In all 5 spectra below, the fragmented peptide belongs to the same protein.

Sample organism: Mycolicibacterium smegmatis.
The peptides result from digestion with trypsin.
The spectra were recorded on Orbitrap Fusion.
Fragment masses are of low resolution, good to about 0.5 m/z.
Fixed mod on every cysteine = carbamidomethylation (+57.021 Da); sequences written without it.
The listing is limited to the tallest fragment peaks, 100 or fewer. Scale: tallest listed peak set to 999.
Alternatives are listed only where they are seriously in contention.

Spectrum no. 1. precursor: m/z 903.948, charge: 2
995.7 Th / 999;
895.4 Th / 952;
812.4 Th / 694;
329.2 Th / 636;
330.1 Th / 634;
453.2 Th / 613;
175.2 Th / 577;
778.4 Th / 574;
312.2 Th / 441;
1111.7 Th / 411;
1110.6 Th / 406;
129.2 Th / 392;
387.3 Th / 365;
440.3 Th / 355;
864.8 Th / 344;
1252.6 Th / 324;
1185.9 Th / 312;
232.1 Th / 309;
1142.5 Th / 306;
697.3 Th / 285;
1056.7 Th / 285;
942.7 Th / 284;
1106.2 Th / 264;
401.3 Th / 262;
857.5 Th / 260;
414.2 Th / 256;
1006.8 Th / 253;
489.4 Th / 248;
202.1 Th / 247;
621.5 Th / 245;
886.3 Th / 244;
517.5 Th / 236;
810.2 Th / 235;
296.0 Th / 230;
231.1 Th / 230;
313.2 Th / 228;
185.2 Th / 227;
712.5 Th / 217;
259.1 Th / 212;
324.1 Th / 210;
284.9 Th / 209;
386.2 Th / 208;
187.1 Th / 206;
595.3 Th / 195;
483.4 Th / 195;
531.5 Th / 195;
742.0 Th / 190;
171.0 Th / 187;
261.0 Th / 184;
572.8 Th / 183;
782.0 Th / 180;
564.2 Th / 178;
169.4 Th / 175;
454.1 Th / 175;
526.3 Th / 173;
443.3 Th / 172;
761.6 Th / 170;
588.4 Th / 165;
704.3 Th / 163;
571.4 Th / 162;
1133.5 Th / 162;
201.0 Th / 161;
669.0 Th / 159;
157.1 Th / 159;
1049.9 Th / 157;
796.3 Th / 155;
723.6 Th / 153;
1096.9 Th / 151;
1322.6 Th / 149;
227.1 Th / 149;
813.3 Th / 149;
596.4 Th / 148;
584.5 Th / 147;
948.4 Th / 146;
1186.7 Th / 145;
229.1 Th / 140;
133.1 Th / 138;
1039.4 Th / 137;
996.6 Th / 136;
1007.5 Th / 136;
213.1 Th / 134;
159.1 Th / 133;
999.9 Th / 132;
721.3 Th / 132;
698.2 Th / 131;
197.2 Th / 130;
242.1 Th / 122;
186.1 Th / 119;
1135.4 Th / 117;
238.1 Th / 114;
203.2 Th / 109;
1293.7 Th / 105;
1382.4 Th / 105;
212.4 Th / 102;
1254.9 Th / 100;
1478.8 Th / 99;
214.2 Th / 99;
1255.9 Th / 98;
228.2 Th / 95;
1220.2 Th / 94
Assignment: RGDGVPDDGGVVAGPPWR
ID confidence: 0.99
Annotation: 129.2 [a1]; 157.1 [y1-18]; 159.1 [Imm-W]; 175.2 [y1]; 197.2 [b2-17]; 214.2 [b2]; 312.2 [b3-17]; 329.2 [b3]; 386.2 [b4]; 440.3 [y3-18]; 564.2 [b6-18]; 697.3 [b7]; 698.2 [b7 isotope]; 812.4 [b8]; 813.3 [b8 isotope]; 895.4 [parent-18^2+]; 995.7 [y10]; 996.6 [y10 isotope]; 1007.5 [b11-18]; 1110.6 [y11]; 1252.6 [b14]; 1322.6 [y13]; 1478.8 [y15]

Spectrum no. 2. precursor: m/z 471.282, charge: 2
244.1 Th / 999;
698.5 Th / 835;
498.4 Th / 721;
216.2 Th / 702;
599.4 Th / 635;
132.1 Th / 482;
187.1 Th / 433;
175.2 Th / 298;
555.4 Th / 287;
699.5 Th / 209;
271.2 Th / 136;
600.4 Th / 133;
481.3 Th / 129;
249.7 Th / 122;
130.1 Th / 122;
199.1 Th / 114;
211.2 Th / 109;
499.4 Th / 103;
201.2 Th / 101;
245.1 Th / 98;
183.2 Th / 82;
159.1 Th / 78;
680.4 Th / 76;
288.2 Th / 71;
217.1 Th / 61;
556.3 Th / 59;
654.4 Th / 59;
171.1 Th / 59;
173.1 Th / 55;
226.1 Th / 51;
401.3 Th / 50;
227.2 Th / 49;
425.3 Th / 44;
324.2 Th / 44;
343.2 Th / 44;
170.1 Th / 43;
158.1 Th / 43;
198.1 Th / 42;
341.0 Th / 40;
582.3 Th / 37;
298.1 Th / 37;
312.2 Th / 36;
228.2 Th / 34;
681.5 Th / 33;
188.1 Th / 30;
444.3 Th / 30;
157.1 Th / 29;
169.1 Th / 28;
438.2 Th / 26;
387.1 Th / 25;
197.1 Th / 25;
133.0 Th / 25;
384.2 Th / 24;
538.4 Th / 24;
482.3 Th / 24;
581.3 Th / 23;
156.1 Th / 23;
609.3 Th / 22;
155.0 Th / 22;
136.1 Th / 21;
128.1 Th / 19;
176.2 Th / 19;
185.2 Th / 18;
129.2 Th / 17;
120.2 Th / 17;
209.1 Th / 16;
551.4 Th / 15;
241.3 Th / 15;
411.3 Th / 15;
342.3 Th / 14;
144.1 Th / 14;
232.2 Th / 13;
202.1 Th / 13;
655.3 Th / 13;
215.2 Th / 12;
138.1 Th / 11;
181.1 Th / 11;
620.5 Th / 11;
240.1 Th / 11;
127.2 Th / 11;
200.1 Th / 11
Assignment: GWVTPILR
ID confidence: 0.99
Annotation: 157.1 [y1-18]; 158.1 [y1-17]; 159.1 [Imm-W]; 175.2 [y1]; 216.2 [a2]; 226.1 [b2-18]; 244.1 [b2]; 249.7 [y4^2+]; 271.2 [y2-17]; 288.2 [y2]; 343.2 [b3]; 401.3 [y3]; 444.3 [b4]; 481.3 [y4-17]; 482.3 [y4-17 isotope]; 498.4 [y4]; 499.4 [y4 isotope]; 581.3 [y5-18]; 599.4 [y5]; 600.4 [y5 isotope]; 654.4 [b6]; 655.3 [b6 isotope]; 680.4 [y6-18]; 698.5 [y6]; 699.5 [y6 isotope]

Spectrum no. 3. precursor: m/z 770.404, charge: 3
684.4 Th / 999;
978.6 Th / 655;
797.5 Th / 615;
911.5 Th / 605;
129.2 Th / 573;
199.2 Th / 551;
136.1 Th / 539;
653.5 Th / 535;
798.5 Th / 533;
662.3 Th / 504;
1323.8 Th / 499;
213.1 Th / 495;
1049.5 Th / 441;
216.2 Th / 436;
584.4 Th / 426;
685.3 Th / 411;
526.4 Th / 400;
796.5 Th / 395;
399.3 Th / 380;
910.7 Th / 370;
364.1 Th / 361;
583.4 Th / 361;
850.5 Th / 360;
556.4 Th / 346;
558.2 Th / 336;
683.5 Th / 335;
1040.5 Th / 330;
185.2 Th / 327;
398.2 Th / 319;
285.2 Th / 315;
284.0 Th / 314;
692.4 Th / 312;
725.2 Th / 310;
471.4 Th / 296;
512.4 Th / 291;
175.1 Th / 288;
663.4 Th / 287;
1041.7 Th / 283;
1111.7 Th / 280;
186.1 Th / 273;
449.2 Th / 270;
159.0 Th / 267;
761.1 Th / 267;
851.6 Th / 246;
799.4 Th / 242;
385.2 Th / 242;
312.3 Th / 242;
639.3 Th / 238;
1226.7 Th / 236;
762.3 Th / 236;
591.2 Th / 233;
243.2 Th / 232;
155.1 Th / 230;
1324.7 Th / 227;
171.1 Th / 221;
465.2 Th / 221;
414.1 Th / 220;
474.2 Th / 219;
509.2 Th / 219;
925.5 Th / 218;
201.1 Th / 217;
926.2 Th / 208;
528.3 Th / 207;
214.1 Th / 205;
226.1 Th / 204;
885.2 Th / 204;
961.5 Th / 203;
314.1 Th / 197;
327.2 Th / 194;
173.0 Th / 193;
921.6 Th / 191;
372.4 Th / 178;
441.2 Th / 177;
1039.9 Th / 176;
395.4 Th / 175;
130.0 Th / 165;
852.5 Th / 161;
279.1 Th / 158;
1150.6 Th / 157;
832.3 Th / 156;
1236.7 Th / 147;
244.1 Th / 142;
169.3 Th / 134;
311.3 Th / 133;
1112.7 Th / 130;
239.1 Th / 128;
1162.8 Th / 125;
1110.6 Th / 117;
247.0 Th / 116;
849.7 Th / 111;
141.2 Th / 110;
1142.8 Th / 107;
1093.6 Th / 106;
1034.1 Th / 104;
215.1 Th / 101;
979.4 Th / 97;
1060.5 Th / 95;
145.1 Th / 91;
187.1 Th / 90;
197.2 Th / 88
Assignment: AGKDVLVLEAYTAGAGTTGNTTAK
ID confidence: 0.99
Annotation: 136.1 [Imm-Y]; 201.1 [y2-17]; 471.4 [b5]; 584.4 [b6]; 591.2 [y6]; 683.5 [b7]; 692.4 [y7]; 796.5 [b8]; 850.5 [y9]; 851.6 [y9 isotope]; 921.6 [y10]; 925.5 [b9]; 961.5 [y11-17]; 978.6 [y11]; 979.4 [y11 isotope]; 1049.5 [y12]; 1150.6 [y13]

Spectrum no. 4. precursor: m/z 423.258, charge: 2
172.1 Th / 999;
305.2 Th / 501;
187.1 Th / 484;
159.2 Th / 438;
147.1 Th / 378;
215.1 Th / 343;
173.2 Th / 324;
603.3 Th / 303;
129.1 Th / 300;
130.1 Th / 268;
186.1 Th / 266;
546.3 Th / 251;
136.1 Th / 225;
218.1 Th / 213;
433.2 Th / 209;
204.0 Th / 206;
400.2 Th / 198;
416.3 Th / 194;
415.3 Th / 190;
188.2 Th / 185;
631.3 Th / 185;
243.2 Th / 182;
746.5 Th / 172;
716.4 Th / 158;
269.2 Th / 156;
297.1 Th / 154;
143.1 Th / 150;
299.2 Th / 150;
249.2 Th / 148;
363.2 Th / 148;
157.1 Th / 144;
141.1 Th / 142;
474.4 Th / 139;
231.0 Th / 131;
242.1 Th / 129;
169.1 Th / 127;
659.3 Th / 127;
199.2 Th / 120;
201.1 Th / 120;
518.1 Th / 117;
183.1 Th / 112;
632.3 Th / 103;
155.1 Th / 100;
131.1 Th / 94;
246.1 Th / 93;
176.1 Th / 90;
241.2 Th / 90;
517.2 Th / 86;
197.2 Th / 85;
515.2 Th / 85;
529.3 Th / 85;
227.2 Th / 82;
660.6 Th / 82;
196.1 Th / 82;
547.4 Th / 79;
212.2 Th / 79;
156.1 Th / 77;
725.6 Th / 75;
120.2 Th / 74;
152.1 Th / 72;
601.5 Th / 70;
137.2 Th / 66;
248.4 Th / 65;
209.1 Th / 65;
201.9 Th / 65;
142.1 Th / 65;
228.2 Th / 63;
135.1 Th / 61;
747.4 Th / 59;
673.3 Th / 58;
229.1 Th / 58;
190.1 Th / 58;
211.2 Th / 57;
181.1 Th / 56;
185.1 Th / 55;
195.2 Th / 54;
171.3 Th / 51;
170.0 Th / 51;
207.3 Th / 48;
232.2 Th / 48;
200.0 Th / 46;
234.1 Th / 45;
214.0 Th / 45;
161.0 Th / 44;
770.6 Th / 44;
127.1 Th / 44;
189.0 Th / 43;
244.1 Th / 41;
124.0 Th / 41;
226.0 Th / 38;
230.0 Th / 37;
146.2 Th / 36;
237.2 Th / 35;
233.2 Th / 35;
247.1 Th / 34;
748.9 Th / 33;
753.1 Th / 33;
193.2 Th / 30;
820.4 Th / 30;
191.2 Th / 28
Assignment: VSLLQGTK
ID confidence: 0.99
Annotation: 129.1 [y1-18]; 147.1 [y1]; 159.2 [a2]; 169.1 [b2-18]; 187.1 [b2]; 305.2 [y3]; 416.3 [y4-17]; 433.2 [y4]; 529.3 [y5-17]; 546.3 [y5]; 547.4 [y5 isotope]; 659.3 [y6]; 746.5 [y7]; 747.4 [y7 isotope]

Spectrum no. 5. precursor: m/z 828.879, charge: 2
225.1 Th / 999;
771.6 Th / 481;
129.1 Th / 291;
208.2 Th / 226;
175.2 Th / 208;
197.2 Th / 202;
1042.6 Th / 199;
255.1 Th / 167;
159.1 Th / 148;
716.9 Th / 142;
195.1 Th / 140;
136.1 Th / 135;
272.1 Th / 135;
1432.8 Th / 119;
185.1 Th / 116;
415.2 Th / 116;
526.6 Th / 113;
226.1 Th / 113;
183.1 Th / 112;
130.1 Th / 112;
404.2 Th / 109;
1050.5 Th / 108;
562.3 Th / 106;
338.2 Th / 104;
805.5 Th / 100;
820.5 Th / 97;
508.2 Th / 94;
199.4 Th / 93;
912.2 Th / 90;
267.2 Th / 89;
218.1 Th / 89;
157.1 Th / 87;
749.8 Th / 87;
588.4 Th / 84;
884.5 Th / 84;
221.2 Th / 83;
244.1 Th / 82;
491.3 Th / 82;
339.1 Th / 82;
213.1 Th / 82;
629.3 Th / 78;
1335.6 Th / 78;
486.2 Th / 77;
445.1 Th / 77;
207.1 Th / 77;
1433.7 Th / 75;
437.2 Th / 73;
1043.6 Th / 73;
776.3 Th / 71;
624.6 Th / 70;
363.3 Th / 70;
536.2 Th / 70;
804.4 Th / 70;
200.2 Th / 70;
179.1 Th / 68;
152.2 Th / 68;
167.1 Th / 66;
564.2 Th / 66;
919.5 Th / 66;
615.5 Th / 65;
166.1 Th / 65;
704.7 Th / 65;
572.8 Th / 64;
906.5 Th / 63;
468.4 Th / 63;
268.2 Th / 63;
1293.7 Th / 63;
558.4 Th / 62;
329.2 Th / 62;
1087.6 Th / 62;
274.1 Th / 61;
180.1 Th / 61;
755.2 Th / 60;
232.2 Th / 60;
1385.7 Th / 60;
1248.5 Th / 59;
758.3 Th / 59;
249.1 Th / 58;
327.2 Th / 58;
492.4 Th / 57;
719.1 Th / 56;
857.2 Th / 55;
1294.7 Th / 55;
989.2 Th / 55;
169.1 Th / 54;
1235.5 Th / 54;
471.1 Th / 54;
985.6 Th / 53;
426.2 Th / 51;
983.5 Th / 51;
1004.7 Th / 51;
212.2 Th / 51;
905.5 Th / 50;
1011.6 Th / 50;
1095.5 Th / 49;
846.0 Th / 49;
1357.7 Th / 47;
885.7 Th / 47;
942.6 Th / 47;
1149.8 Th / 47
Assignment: SHPSDDVDELASWAK
ID confidence: 0.99
Annotation: 129.1 [y1-18]; 159.1 [Imm-W]; 197.2 [a2]; 207.1 [b2-18]; 218.1 [y2]; 225.1 [b2]; 404.2 [y3]; 491.3 [y4]; 562.3 [y5]; 716.9 [y13^2+]; 804.4 [y7]; 919.5 [y8]; 1095.5 [b10]; 1235.5 [b12-18]; 1248.5 [y11]; 1335.6 [y12]; 1432.8 [y13]; 1433.7 [y13 isotope]

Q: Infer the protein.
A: FAD dependent oxidoreductase (MSMEI_0621, I7FWQ6).

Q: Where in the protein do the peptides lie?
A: AGKDVLVLEAYTAGAGTTGNTTAK (65-88), VSLLQGTK (89-96), SHPSDDVDELASWAK (321-335), GWVTPILR (435-442), RGDGVPDDGGVVAGPPWR (443-460).

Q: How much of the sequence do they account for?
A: 73 of 522 amino acid residues (14%).